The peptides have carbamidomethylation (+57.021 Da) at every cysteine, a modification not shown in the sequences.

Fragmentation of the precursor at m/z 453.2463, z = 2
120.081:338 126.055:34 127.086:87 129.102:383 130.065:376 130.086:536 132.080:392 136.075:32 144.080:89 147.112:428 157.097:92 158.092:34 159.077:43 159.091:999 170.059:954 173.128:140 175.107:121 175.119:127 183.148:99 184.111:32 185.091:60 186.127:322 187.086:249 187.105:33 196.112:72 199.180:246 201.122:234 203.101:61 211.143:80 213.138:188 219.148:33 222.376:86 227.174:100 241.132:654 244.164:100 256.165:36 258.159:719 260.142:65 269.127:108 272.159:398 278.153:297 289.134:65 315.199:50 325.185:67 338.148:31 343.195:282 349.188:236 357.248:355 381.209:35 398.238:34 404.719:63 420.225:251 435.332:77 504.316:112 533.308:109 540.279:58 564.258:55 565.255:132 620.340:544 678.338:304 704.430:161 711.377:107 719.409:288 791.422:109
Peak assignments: 147.11 is y1; 278.15 is y2; 349.19 is y3; 420.23 is y4; 533.31 is y5; 620.34 is y6; 719.41 is y7; 129.10 is y1-H2O; 130.09 is y1-NH3; 260.14 is y2-H2O; 258.16 is a2; 256.17 is internal LAA; 272.16 is internal SLA; 343.20 is internal SLAA; 159.09 is immonium W
Proposed sequence: WVSLAAMK (99%)
Monoisotopic mass: 904.4841 Da
Precursor error: -6.6 ppm
Share of listed intensity explained: 43%
Backbone bonds with an ion: 7 of 7
From protein: Ubiquitin thioesterase otulin (Otulin, Q3UCV8)
Position in protein: 199-206
Organism: Mus musculus
Residues whose order the peaks leave open: none

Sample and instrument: The sample under study is from Mus musculus. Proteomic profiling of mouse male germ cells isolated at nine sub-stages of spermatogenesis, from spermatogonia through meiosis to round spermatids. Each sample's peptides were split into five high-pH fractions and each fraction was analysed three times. Conditions of this sample: material: male germ cells; fraction: fraction 5. The proteins had been digested by trypsin. MS instrument: Q Exactive HF | fragmentation: HCD.